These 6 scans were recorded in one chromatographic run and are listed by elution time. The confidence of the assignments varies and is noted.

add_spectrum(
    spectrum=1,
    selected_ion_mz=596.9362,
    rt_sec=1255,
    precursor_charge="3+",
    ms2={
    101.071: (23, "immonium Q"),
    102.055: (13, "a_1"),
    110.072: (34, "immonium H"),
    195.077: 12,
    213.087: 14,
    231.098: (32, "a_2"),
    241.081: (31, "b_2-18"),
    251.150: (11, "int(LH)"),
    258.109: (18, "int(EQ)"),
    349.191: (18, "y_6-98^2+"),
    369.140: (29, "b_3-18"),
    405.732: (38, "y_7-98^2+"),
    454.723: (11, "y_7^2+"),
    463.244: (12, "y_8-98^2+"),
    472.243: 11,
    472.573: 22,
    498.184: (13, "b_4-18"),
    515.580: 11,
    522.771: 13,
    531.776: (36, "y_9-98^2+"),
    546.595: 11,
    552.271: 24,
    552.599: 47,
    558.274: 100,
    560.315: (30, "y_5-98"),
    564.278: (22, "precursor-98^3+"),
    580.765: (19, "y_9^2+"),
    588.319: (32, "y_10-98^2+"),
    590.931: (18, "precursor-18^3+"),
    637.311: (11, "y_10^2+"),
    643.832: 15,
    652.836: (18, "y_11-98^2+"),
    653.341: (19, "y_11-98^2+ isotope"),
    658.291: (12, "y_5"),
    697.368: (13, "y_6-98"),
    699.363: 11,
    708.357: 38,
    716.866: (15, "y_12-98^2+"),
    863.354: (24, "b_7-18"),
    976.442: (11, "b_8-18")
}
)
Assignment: EEQELHDIHSTRS[+79.9663]K
Confidence: moderate
Competing matches: EEQELHDIHS[+79.9663]TRSK - very low; EEQELHDIHST[+79.9663]RSK - very low

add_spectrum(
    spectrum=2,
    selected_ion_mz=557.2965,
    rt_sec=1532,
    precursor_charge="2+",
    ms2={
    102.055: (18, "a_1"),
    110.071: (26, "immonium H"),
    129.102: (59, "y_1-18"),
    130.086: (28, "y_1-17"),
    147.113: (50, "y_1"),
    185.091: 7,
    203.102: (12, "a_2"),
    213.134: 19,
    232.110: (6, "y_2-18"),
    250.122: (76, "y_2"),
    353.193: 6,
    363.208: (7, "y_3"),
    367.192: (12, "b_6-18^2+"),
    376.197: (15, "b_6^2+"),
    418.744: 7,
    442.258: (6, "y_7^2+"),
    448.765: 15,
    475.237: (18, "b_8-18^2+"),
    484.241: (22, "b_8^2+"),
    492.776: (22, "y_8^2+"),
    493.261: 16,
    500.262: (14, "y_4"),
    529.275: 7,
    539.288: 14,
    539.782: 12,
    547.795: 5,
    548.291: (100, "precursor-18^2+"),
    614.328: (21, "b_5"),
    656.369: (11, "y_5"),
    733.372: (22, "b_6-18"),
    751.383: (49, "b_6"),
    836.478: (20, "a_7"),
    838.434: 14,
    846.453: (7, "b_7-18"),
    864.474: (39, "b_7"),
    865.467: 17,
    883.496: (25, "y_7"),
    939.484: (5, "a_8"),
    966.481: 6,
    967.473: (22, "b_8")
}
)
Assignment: ETNLRHICK
Confidence: very high
Competing matches: none in contention

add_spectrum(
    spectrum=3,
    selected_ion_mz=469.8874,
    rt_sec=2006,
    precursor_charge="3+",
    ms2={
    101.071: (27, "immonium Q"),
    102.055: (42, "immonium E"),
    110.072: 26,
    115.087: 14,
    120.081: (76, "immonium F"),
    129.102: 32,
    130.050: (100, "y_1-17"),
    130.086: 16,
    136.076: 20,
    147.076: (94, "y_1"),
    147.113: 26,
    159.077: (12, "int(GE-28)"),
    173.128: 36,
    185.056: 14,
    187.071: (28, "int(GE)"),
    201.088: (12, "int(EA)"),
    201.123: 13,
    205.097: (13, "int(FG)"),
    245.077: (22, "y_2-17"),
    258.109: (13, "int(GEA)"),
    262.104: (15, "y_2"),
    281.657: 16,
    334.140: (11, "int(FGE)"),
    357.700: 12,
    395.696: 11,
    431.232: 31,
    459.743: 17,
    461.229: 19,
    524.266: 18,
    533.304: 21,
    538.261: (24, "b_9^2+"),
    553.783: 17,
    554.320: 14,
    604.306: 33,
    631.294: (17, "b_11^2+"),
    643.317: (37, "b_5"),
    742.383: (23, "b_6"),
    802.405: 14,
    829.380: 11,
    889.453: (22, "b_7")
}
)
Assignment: RKQN[+0.9840]DVFGEADQ
Confidence: high
Competing matches: RKQ[+0.9840]NDVFGEADQ - very low

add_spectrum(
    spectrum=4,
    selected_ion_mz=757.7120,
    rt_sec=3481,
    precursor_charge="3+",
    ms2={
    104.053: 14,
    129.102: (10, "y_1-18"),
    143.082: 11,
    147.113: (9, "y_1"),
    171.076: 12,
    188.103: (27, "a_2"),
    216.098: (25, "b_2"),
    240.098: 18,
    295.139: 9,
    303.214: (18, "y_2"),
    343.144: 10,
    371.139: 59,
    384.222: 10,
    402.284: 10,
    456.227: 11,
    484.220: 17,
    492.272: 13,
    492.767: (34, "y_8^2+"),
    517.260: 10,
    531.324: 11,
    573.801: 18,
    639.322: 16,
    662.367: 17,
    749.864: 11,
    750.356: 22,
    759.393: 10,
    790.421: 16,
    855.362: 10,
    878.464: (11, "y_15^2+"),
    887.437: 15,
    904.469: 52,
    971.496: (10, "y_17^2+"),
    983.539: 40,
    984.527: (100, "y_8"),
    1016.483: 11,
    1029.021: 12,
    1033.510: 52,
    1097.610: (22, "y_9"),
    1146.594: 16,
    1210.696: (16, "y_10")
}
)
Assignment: NTNDANSCQIIIPQNQVN[+0.9840]RK
Confidence: moderate
Competing matches: NTNDANSCQIIIPQN[+0.9840]QVNRK - very low

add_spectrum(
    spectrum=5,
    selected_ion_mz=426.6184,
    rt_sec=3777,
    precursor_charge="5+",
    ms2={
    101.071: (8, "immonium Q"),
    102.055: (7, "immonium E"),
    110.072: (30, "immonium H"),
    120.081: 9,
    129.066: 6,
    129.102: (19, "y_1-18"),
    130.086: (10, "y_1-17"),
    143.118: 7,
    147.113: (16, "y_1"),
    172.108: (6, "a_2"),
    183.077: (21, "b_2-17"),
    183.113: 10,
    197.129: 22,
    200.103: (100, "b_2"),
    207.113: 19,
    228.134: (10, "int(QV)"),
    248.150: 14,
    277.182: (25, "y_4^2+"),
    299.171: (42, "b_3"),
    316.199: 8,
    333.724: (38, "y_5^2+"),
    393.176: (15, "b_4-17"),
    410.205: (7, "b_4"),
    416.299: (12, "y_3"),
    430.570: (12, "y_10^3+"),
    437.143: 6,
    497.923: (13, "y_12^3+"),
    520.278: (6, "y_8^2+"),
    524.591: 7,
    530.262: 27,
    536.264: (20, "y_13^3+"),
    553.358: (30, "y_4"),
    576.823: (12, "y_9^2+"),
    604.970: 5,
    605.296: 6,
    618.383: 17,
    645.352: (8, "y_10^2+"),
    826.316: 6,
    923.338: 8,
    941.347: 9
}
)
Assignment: AQVQ[-17.0265]LDSDHLEEDIHRLK
Confidence: moderate
Competing matches: none in contention

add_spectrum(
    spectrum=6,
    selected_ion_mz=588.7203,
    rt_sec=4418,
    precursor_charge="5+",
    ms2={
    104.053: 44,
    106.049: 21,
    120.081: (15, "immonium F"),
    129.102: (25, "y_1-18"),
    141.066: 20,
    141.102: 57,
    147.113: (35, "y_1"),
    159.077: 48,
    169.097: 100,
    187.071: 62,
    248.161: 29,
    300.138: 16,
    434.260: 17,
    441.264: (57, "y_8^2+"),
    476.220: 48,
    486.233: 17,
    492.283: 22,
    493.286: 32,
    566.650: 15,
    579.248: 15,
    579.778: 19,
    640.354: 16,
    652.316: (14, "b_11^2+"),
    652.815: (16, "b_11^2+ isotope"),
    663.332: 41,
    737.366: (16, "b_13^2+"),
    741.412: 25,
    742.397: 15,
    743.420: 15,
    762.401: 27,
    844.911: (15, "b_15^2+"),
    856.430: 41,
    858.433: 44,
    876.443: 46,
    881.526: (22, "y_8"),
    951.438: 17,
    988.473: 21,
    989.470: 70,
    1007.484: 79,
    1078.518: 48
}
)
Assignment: ERFSLYQHQGGLGSQVSALPPN[+0.9840]GLVRK
Confidence: low
Competing matches: none in contention

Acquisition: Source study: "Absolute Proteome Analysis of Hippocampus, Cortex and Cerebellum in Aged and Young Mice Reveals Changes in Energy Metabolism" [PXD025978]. organism=Mus musculus. Label-free total protein approach proteomics comparing young (1 month) and aged (22 month) mouse brains. Hippocampus, frontal cortex and cerebellum from five animals per age group were analysed to assess age-related changes in energy metabolism and neurotransmission proteins. Sample conditions: strain: C57BL/10J; extract: SDS lysate, MED FASP LysC and trypsin digest. The protease used was trypsin. The measurements used Q Exactive HF as the mass spectrometer and HCD for fragmentation.